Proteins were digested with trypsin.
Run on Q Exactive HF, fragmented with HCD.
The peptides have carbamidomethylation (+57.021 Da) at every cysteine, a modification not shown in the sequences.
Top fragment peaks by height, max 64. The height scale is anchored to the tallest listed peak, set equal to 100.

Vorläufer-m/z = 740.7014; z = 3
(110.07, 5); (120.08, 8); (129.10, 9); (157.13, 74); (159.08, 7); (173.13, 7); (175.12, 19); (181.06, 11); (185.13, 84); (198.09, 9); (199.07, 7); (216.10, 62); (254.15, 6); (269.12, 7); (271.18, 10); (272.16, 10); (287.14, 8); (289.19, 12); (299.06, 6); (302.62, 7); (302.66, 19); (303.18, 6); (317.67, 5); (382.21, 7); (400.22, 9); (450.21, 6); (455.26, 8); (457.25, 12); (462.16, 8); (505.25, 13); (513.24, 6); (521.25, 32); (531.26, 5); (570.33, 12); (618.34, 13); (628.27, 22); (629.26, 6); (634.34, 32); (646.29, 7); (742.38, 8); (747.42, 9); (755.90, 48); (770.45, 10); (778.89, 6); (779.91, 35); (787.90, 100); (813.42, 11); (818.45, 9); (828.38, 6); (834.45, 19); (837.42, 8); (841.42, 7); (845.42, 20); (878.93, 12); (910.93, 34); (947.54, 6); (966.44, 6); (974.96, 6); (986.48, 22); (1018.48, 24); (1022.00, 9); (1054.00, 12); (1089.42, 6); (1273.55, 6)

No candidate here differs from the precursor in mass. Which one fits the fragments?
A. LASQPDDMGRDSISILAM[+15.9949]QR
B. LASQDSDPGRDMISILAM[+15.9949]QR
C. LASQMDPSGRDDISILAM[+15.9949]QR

C

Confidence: firm
Ions assigned: 157.13 a2; 159.08 internal AS; 175.12 y1; 185.13 b2; 198.09 internal SQ-H2O; 216.10 internal SQ; 254.15 b3-H2O; 269.12 internal ASQ-H2O; 272.16 b3; 287.14 internal ASQ; 303.18 y2; 317.67 y5 2+; 382.21 b4-H2O; 400.22 b4; 450.21 y3; 457.25 y4-CH4SO; 462.16 internal SQMD; 513.24 internal PSGRD; 521.25 y4; 531.26 b5; 570.33 y5-CH4SO; 628.27 b6-H2O; 629.26 b6-NH3; 634.34 y5; 646.29 b6; 747.42 y6; 755.90 y14-CH4SO 2+; 770.45 y7-CH4SO; 778.89 y14-H2O 2+; 787.90 y14 2+; 813.42 y15-CH4SO 2+; 834.45 y7; 841.42 b16-H2O 2+; 845.42 y15 2+; 878.93 y16-CH4SO 2+; 910.93 y16 2+; 947.54 y8; 966.44 y17-NH3 2+; 974.96 y17 2+; 986.48 y18-CH4SO 2+; 1018.48 y18 2+; 1022.00 y19-CH4SO 2+; 1054.00 y19 2+; 1273.55 b12